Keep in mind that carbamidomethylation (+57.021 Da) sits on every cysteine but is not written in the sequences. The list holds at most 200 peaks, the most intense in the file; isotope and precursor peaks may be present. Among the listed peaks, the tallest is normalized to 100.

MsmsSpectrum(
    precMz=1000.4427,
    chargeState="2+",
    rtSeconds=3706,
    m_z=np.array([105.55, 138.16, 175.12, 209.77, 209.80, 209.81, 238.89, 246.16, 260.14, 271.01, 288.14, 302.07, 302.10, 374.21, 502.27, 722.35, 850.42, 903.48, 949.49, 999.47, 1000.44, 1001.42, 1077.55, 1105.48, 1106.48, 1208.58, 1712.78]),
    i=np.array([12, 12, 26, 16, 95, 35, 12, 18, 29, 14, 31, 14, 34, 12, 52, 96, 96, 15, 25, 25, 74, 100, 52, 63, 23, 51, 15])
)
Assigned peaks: 175.12 y1 +R, 246.16 y2 +A, 374.21 y3 +Q, 502.27 y4 +Q, 722.35 y6 +GY, 850.42 y7 +Q, 949.49 y8 +V, 1077.55 y9 +Q, 1208.58 y10 +M, 1712.78 y14, 288.14 b2 +TW, 260.14 a2, 1000.44 precursor 2+
ID: TWSECQMQVQGYQQAR
Match probability: 0.99
Other possibilities: none
Modified residues: only the fixed ones | Chemical formula: C83H126N26O28S2 | Calculated monoisotopic mass: 1998.8676 Da | Bonds covered: 10 of 15 | Protein match: Ribonuclease H (BSQ49_08520, A0A3Q8CT77) | Residues: 19-34 | Protein's organism: Liquorilactobacillus hordei | Order taken from the database: T1-W2, S3-Q6, G11-Y12

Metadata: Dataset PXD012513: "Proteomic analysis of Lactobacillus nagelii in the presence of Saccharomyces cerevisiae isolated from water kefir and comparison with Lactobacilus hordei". Conditions of this sample: organism: Liquorilactobacillus hordei; strain: TMW 1.1822; material: whole culture cells; treatment: none (single culture); time: 10 hour; medium: water kefir medium. Peptides were generated by digestion with trypsin. Fragmentation was carried out by HCD, with Q Exactive HF as the instrument.